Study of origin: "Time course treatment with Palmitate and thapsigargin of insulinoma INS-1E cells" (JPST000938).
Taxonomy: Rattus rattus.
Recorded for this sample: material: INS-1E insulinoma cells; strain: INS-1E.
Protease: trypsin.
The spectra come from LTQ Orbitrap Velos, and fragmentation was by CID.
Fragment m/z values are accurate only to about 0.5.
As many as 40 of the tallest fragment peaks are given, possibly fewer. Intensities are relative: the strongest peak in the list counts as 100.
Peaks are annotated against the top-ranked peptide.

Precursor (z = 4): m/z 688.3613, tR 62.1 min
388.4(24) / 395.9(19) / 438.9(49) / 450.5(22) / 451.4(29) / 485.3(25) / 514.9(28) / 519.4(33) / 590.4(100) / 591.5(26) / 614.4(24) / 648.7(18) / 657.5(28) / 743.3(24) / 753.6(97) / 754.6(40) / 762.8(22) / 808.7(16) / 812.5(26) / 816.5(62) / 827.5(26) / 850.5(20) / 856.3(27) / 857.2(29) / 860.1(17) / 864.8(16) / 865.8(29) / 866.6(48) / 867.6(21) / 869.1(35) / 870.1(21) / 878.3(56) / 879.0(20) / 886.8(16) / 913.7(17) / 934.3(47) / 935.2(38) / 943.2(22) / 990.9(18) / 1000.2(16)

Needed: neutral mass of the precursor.
Neutral mass: 2749.416 Da; formula: (m/z − 1.00728) × 4.

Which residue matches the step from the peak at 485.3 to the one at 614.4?
The two peaks differ by 129.1; this matches glutamate (E), residue mass 129.0.

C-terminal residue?
Arginine [R].

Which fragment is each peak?
y3	485.3
y4	614.4
y5	743.3
y6 2+	450.5
y9 2+	657.5
y9 3+	438.9
y13 2+	886.8
y14 2+	943.2
b2	519.4
b3	590.4
b4	753.6
b5	866.6
y7 2+ or y11 3+	514.9
b3 isotope	591.5
b4 isotope	754.6
b5 isotope	867.6

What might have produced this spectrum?
(+304.21)-TLAYIITELDEREREEFYR
P(correct): 99%

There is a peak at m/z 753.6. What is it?
m/z 753.6, ion b4, the first 4 residues (TLAY), charge 1+.

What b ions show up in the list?
b2, b3, b4 and b5.